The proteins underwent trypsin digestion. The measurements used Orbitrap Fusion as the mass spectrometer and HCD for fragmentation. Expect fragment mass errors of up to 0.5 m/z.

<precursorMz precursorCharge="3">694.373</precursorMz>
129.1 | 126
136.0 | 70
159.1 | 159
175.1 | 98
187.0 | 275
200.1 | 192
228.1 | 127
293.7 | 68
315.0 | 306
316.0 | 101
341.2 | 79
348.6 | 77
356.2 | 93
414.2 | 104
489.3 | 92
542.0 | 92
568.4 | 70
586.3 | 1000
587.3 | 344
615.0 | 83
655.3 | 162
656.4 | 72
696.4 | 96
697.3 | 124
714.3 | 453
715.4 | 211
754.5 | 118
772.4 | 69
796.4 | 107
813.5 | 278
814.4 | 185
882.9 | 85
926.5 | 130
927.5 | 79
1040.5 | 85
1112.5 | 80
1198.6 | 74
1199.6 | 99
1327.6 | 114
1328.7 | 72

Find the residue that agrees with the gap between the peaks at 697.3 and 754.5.
The gap comes to 57.2. The residue that fits is glycine (G), residue mass 57.0.

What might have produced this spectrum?
ALGNVISSLAEGSKGYVPYR (high, 99%)

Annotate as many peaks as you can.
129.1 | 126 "?"
136.0 | 70 "imm Y"
159.1 | 159 "?"
175.1 | 98 "y1"
187.0 | 275 "?"
200.1 | 192 "?"
228.1 | 127 "b5++"
293.7 | 68 "?"
315.0 | 306 "?"
316.0 | 101 "?"
341.2 | 79 "?"
348.6 | 77 "?"
356.2 | 93 "b4"
414.2 | 104 "?"
489.3 | 92 "?"
542.0 | 92 "?"
568.4 | 70 "b6"
586.3 | 1000 "?"
587.3 | 344 "?"
615.0 | 83 "?"
655.3 | 162 "b7"
656.4 | 72 "b7 13C"
696.4 | 96 "?"
697.3 | 124 "y5"
714.3 | 453 "y13++"
715.4 | 211 "?"
754.5 | 118 "y6"
772.4 | 69 "?"
796.4 | 107 "?"
813.5 | 278 "?"
814.4 | 185 "?"
882.9 | 85 "?"
926.5 | 130 "b10"
927.5 | 79 "b10 13C"
1040.5 | 85 "?"
1112.5 | 80 "b12"
1198.6 | 74 "?"
1199.6 | 99 "b13"
1327.6 | 114 "b14"
1328.7 | 72 "b14 13C"

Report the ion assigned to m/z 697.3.
The ion observed at m/z 697.3 is y5. It represents the last 5 residues (YVPYR), charge 1+.

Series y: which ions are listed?
y1, y5, y6 and y13.

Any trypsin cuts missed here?
1: after K14.